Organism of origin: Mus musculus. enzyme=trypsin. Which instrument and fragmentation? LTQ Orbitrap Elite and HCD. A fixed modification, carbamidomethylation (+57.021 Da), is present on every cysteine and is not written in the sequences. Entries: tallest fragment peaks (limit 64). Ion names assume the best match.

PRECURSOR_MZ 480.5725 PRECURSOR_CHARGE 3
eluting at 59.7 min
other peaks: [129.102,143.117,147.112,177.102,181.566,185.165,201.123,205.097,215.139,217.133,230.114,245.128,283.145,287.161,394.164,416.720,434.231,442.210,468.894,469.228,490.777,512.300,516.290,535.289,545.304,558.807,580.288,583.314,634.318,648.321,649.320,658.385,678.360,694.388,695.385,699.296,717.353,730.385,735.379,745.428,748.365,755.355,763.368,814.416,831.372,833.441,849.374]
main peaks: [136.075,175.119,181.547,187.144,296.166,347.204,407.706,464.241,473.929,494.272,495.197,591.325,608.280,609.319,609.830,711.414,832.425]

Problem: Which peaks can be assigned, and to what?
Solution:
- 175.119: y_1 +R
- 347.204: y_3 +TA
- 494.272: y_4 +F
- 591.325: y_5 +P
- 296.166: y_5²⁺
- 678.360: y_6 +S
- 735.379: y_7 +G
- 832.425: y_8 +P
- 416.720: y_8²⁺
- 495.197: b_4
- 608.280: b_5 +I
- 287.161: y_5-H2O²⁺
- 814.416: y_8-H2O
- 831.372: b_8-H2O
- 580.288: a_5

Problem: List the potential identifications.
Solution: NDQHIPGSPFTAR - secure, 99%

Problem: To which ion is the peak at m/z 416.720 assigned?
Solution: m/z 416.720 = y_8²⁺; the last 8 residues (PGSPFTAR), charge 2+.